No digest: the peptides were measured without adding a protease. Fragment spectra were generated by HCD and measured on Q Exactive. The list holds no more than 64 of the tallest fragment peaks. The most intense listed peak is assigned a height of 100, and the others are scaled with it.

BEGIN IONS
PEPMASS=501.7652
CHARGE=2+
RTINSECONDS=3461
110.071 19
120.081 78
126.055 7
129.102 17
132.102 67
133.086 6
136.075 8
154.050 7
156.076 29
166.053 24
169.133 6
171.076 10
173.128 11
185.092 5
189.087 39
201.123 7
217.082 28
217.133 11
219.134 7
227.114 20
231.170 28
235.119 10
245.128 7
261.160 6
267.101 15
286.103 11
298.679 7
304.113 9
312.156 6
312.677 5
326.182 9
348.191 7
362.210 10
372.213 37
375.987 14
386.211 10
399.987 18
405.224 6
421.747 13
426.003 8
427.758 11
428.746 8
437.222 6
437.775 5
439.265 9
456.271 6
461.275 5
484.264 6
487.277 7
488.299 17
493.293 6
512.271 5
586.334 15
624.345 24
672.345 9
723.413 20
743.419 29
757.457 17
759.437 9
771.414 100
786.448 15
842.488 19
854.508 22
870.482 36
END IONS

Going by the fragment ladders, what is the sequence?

Since the precursor at m/z 501.7652 has charge 2+, its neutral mass is 1001.516 Da.

Here is the y series, read from the C-terminus and starting from water plus a proton (19.018):
y1 156.076: +137.058 = H
y2 227.114: +71.038 = A
y3 326.182: +99.068 = V
y4 439.265: +113.083 = L/I
y5 586.334: +147.069 = F
y7 786.448: +200.114 = a gap consistent with L/I + S, or T + V
Beyond the last y ion, up to the whole peptide (MH+): 216.08 = a gap consistent with C + L/I, or D + T, or E + S

From a start of one proton (1.007), the b ions read from the N-terminal end:
b2 217.082: +216.075 = a gap consistent with C + L/I, or D + T, or E + S
b3 304.113: +87.031 = S

b 304.113 plus y 586.334 differs from the neutral mass plus two protons by 113.08 = L/I

Putting the steps together: {216.075}SLFLVAH. This is not a full sequence. Each L may be isoleucine.

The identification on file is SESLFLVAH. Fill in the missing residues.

- SE: calculated 216.075, observed 216.075
Peptide mass: 1001.518 Da (calculated).

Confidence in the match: 0.99
Fragment ions:
* 110.071 = imm(H)
* 120.081 = imm(F)
* 156.076 = y1
* 189.087 = a2
* 217.082 = b2
* 227.114 = y2
* 286.103 = b3-H2O
* 304.113 = b3
* 326.182 = y3
* 348.191 = int. SLF
* 439.265 = y4
* 461.275 = int. SLFL
* 586.334 = y5
* 786.448 = y7